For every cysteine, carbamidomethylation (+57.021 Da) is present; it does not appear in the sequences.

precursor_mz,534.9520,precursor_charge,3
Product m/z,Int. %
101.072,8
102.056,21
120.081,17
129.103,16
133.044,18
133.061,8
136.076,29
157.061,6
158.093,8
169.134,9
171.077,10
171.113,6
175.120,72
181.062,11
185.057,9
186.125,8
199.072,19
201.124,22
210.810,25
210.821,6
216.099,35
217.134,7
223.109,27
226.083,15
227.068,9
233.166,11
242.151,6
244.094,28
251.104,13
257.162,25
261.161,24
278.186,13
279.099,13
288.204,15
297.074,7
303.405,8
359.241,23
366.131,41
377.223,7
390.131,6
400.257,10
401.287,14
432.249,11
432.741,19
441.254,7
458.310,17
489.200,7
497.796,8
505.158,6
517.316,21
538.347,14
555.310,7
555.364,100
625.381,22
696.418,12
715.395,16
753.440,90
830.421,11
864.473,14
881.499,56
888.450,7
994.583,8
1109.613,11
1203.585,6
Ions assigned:
- 175.120: y(1) +R
- 288.204: y(2) +L
- 359.241: y(3) +A
- 458.310: y(4) +V
- 555.364: y(5) +P
- 278.186: y(5)(2+)
- 715.395: y(6) +C
- 830.421: y(7) +D
- 1203.585: y(10) +PFE
- 171.113: b(2) +LG
- 400.257: b(4) +KT
- 888.450: b(8)
- 158.093: y(1)-NH3
- 489.200: PFED internal
- 102.056: E immonium
- 120.081: F immonium
- 133.044: C(cam) immonium
Plausible peptides:
1) LGKTPFEDCPVALR	confident, 99%
PTMs: only the fixed ones
Formula: C71H115N19O21S
Precursor mass error: +6.6 ppm
Intensity explained: 32%
Backbone bonds with an ion: 9 of 13
Source protein: Glutathione S transferase T1 (GstT1, Q7K0B6)
Location: 25-38
Species: Drosophila melanogaster
Residues whose order the peaks leave open: L1-G2, K3-T4, P5-E7

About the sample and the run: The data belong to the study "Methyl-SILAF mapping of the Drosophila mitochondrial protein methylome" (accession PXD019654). The sample material stems from Drosophila melanogaster. Cleavage enzyme: trypsin. How were the ions fragmented? By HCD.